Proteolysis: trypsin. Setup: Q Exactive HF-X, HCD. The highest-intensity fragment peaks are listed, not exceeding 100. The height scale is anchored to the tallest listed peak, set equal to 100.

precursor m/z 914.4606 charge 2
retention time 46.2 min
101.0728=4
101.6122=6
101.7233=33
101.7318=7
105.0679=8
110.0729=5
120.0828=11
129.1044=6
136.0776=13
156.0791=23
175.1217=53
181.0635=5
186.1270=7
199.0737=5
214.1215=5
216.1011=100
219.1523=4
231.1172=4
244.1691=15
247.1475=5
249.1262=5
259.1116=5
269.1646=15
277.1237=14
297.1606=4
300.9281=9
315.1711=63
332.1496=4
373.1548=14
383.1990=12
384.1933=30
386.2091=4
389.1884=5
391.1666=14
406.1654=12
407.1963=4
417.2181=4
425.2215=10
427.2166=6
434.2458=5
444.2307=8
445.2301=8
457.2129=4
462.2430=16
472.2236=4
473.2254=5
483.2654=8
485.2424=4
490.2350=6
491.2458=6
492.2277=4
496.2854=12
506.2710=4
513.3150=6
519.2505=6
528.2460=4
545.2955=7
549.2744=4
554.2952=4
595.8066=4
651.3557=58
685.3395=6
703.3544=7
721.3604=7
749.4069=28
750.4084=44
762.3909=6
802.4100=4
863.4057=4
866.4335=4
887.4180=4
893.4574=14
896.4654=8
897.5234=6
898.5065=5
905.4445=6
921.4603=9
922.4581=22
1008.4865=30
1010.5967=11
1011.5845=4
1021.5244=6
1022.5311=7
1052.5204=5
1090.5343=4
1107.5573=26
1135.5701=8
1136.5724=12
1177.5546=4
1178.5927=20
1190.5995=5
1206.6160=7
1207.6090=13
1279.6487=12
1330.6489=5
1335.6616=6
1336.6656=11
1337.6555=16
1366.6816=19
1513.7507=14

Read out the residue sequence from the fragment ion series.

Converting the precursor at m/z 914.4606 (2+) to neutral mass gives 1826.907 Da.

The y series goes from the C-terminus, and its starting value is water plus a proton (19.018):
y1 156.0791: +137.0613 = H
y2 269.1646: +113.0855 = L/I
y3 384.1933: +115.0287 = D
y4 483.2654: +99.0721 = V
y5 554.2952: +71.0298 = A
y6 651.3557: +97.0605 = P
y8 893.4574: +242.1017 = possibly N + Q
y9 1008.4865: +115.0291 = D
y10 1107.5573: +99.0708 = V
y11 1178.5927: +71.0354 = A
y12 1279.6487: +101.0560 = T
y13 1366.6816: +87.0329 = S
y14 1513.7507: +147.0691 = F
Gap between the last y ion and the whole peptide (MH+): 314.16 = possibly K + W

The b series is read from the N-terminus and starts from a proton (1.007):
b2 216.1011: +215.0938 = possibly N + T, or Q + S
b3 315.1711: +99.0700 = V
b4 462.2430: +147.0719 = F
b5 549.2744: +87.0314 = S
b7 721.3604: +172.0860 = possibly A + T
b? 1177.5546: +456.1942 = a stretch that the mass alone does not identify

So far the sequence reads <gap 215.0938>VFSTAVD<gap 242.1017>PAVDLH, with masses in place of the unread parts. I and L are not distinguished.

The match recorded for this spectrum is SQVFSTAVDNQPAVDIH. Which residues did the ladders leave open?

215.0938 = SQ (calculated 215.091)
242.1017 = NQ (calculated 242.102)
Its calculated mass is 1826.880 Da, and the precursor gives 1826.907.

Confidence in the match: confident
Marked peaks:
Imm-Q: 101.0728
Imm-H: 110.0729
Imm-F: 120.0828
y1+: 156.0791
b2-NH3+: 199.0737
b2+: 216.1011
VF-CO internal: 219.1523
VF internal: 247.1475
y2+: 269.1646
b3-H2O+: 297.1606
b3+: 315.1711
PAVD internal: 383.1990
y3+: 384.1933
FSTA internal: 407.1963
a4+: 434.2458
b4-H2O+: 444.2307
VDNQ internal: 457.2129
b4+: 462.2430
y4+: 483.2654
PAVDI internal: 496.2854
b5+: 549.2744
y5+: 554.2952
y6+: 651.3557
b7-H2O+: 703.3544
b7+: 721.3604
y7-NH3+: 762.3909
y8+: 893.4574
y9+: 1008.4865
y10-NH3+: 1090.5343
y10+: 1107.5573
b11+: 1177.5546
y11+: 1178.5927
y12+: 1279.6487
y13+: 1366.6816
y14+: 1513.7507